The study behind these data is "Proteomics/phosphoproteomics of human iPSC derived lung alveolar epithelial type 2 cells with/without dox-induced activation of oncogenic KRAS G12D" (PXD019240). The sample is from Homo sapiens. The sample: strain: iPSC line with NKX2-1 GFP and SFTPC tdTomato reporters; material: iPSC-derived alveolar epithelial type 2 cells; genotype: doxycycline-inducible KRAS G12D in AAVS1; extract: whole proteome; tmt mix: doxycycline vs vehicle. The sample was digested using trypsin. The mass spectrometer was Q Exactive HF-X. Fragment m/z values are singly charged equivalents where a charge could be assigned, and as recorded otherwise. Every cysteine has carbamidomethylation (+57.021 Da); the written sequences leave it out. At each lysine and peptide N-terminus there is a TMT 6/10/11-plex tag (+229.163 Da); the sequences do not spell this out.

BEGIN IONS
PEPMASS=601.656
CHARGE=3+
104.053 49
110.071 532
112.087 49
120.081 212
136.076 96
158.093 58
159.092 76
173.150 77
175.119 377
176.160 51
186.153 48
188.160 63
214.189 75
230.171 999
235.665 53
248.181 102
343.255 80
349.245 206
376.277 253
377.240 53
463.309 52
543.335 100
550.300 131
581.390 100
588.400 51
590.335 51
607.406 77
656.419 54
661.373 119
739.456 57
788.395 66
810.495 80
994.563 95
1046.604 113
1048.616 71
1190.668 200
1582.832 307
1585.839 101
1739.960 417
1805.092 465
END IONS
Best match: FM[+15.9949]QEKDVFER, probability 90%
Modified residues: oxidation on M2
Calculated mass: 1801.9439 Da
Bond coverage: 3 of 9
Species: Homo sapiens
Measured neutral mass: 1801.946 Da
Order not shown by the fragments: M2-D6, V7-E9
Peak identities: 104.053: Imm-M; 112.087: Imm-R-NH3; 120.081: Imm-F; 158.093: y1-NH3; 175.119: y1; 230.171: tag ion; 349.245: a1; 377.240: b1; 550.300: y4